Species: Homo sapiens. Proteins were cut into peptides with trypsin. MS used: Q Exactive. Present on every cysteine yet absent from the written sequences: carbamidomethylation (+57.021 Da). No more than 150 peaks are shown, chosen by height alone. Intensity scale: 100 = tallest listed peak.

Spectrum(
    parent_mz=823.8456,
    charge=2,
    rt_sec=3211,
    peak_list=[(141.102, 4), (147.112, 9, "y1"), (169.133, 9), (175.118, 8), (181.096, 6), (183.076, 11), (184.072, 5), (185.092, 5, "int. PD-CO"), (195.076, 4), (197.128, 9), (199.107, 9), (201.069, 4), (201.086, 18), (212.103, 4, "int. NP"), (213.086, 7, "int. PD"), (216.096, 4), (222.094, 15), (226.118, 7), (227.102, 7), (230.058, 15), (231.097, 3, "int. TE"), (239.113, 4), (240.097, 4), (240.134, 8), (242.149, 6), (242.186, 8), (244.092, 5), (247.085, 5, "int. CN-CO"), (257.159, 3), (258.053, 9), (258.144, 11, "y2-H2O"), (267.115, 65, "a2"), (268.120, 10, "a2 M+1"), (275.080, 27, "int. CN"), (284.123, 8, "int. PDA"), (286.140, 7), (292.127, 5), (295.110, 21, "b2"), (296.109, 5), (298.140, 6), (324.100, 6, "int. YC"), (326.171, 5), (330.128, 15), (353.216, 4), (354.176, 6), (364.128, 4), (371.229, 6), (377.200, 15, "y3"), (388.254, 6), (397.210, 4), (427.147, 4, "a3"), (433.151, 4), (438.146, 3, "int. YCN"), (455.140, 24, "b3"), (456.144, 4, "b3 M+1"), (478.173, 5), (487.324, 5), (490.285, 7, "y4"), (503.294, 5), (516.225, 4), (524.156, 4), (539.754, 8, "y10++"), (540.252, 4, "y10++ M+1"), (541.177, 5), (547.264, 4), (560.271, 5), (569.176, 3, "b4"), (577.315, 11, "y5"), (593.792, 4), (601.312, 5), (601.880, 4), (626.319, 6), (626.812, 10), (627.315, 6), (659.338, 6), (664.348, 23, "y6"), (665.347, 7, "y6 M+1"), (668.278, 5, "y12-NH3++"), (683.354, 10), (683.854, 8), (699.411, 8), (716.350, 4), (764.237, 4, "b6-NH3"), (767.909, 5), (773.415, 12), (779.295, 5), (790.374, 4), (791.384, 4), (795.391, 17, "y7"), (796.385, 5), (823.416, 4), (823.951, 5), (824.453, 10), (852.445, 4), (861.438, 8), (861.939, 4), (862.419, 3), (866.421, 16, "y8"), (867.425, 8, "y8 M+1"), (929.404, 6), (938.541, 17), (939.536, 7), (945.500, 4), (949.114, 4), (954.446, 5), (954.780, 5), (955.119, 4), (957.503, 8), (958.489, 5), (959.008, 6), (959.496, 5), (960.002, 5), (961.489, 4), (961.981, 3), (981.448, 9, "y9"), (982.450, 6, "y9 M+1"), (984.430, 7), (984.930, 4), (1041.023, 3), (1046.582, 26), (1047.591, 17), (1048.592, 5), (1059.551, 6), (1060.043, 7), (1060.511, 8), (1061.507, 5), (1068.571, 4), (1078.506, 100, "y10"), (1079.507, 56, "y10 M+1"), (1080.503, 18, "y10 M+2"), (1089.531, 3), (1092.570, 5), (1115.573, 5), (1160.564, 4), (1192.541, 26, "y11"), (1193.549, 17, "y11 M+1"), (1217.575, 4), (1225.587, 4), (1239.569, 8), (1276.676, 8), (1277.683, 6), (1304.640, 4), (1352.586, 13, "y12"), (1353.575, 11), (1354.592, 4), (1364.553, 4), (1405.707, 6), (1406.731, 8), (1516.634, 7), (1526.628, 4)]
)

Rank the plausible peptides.
MYCNPDAMSSLTEK
How sure: almost certain

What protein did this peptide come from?
Outer kinetochore KNL1 complex subunit KNL1 (KNL1, Q8NG31), residues 488 to 501.

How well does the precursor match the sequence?
Calc. m/z 823.8466, error -1.2 ppm.

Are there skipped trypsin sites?
Count: 0.

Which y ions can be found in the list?
y1, y3, y4, y5, y6, y7, y8, y9, y10, y11 and y12.